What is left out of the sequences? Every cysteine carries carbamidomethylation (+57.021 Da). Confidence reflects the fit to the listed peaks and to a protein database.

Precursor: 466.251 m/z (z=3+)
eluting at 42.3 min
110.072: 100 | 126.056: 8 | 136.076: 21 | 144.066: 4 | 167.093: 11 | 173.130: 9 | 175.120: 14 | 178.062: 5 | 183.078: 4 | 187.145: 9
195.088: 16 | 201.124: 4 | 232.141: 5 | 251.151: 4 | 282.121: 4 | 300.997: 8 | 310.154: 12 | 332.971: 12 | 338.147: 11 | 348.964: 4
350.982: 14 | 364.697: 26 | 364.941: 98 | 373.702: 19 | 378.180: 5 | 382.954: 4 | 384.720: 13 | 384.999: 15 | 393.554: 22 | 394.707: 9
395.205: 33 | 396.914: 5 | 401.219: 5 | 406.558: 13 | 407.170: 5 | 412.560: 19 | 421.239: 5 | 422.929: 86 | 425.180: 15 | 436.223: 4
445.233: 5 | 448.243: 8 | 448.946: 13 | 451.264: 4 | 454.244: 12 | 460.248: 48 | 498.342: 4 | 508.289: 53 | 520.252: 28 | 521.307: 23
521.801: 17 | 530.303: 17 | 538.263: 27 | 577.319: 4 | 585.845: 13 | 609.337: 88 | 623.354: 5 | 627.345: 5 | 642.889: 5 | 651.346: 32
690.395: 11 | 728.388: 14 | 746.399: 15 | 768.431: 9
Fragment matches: 175.120 [y1]; 232.141 [y2]; 395.205 [y3]; 508.289 [y4]; 609.337 [y5]; 746.399 [y6]; 373.702 [y6++]; 530.303 [y9++]; 627.345 [y11++]; 144.066 [b1]; 338.147 [b3]; 425.180 [b4]; 538.263 [b5]; 651.346 [b6]; 394.707 [b7++]; 445.233 [b8++]; 378.180 [y3-NH3]; 728.388 [y6-H2O]; 364.697 [y6-H2O++]; 421.239 [y7-H2O++]; 183.078 [b2-H2O]; 407.170 [b4-H2O]; 520.252 [b5-H2O]; 436.223 [b8-H2O++]; 310.154 [a3]; 623.354 [a6]; 460.248 [precursor-H2O+++]; 167.093 [int GH-CO]; 173.130 [int SL-CO]; 195.088 [int GH]; 201.124 [int SL]; 251.151 [int LH]; 282.121 [int GHS]; 451.264 [int HSLL]; 110.072 [imm(H)]; 136.076 [imm(Y)]
Sequence: (ac)-TGHSLLHTLYGR
Conf.: 99%
Alternative assignments: n/a
Modifications: acetylation on the N-terminus
Calculated mass: 1395.7259 Da
Share of listed intensity explained: 60%
From protein: Succinate dehydrogenase [ubiquinone] flavoprotein subunit, mitochondrial (SDHA, P31040)

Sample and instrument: Sample organism: Homo sapiens. The digestion used trypsin. Fragmented by HCD.